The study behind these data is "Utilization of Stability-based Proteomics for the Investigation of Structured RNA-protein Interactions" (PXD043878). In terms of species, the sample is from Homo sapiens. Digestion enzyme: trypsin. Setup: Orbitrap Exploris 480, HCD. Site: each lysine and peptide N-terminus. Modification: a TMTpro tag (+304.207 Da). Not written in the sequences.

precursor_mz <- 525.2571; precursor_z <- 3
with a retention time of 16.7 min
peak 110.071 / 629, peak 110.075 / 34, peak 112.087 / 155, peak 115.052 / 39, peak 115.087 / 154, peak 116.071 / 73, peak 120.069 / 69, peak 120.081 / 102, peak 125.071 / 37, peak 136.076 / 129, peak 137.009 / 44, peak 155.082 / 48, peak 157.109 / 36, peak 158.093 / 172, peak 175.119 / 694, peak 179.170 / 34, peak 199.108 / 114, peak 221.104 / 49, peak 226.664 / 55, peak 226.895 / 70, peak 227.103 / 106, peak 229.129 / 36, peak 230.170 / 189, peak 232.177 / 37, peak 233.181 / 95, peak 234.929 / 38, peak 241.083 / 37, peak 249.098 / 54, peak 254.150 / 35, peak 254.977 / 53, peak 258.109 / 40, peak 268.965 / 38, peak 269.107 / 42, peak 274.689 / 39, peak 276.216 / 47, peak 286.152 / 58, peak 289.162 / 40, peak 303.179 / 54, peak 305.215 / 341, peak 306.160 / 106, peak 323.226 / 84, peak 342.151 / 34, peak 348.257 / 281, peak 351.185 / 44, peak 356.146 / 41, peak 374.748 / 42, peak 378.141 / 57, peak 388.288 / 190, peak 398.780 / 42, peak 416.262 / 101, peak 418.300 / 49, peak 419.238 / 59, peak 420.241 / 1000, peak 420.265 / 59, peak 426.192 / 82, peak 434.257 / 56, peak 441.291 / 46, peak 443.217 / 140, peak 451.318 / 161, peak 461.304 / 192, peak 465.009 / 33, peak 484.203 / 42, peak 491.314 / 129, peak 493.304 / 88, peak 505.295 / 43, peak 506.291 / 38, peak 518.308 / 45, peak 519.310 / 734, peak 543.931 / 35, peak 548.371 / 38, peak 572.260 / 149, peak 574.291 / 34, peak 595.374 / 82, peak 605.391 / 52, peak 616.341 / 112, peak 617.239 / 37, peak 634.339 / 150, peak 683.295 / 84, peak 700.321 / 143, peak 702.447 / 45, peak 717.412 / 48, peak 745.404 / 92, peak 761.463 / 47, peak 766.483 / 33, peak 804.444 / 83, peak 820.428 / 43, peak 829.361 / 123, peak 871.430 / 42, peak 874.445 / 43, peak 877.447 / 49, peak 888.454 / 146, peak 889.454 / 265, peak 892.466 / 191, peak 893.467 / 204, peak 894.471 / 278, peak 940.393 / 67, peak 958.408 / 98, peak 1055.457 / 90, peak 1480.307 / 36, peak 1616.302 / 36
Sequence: DVPEEQEHMR
P(correct): 0.99
Elemental formula: C59[13C]7H105N17[15N]2O23S
Calculated mass: 1572.7527 Da
Bond coverage: 9 of 9
Protein match: 1-acyl-sn-glycerol-3-phosphate acyltransferase epsilon (AGPAT5, Q9NUQ2)
Species: Homo sapiens
Precursor neutral mass: 1572.749 Da
Residues whose order the peaks leave open: none
Marked peaks:
mz,ion
110.071,imm H
112.087,imm R-NH3
157.109,y1-H2O
158.093,y1-NH3
175.119,y1
199.108,int PE-CO
227.103,int PE
258.109,int EQ
269.107,int HM
305.215,cleaved tag
306.160,y2
342.151,y5-NH3++
356.146,int PEE
420.241,b1
426.192,y3-NH3
443.217,y3
484.203,int PEEQ
491.314,a2
519.310,b2
572.260,y4
683.295,y5-NH3
700.321,y5
717.412,a4
745.404,b4
829.361,y6
874.445,b5
940.393,y7-H2O
958.408,y7
1055.457,y8